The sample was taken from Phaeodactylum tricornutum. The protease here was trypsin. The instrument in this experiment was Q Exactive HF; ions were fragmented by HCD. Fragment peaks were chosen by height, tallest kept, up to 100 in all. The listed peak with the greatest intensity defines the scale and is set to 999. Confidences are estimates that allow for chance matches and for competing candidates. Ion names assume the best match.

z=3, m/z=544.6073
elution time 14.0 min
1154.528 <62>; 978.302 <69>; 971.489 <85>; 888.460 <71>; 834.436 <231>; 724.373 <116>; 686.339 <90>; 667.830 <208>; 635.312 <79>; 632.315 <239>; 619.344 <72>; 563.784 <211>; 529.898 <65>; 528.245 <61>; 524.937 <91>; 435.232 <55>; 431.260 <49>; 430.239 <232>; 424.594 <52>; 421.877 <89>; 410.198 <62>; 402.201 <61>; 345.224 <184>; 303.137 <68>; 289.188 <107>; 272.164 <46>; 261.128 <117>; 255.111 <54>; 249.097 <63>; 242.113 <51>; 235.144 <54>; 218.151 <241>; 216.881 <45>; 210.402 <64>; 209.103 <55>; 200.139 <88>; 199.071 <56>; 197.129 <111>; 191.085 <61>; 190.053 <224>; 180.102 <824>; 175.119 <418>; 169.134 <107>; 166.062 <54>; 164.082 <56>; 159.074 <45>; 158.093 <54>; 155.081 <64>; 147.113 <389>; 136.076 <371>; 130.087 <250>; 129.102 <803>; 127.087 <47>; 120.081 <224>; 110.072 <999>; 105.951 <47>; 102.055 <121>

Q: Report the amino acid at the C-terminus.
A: K (lysine).

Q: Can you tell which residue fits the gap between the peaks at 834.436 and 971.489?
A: Subtraction gives 137.053, which matches the residue mass of histidine (H) (137.059).

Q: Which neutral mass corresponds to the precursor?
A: 1630.800 Da, i.e. (m/z − 1.00728) × 3.

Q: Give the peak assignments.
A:
y1	147.113
y2	218.151
y3	289.188
y5	431.260
y7	619.344
y9	834.436
y10	971.489
y14++	686.339
b2	261.128
y1-H2O	129.102
y1-NH3	130.087
y2-H2O	200.139
y3-NH3	272.164
b2-CH4SO	197.129
imm. E	102.055
imm. H	110.072

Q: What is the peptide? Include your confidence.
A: IM[Oxidation]ASIEHSQTSAAAAK, probability 99%

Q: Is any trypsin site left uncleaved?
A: Zero missed sites.

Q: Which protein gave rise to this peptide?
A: Uncharacterized protein (PHATRDRAFT_44302, B7FTM6), residues 239 to 254.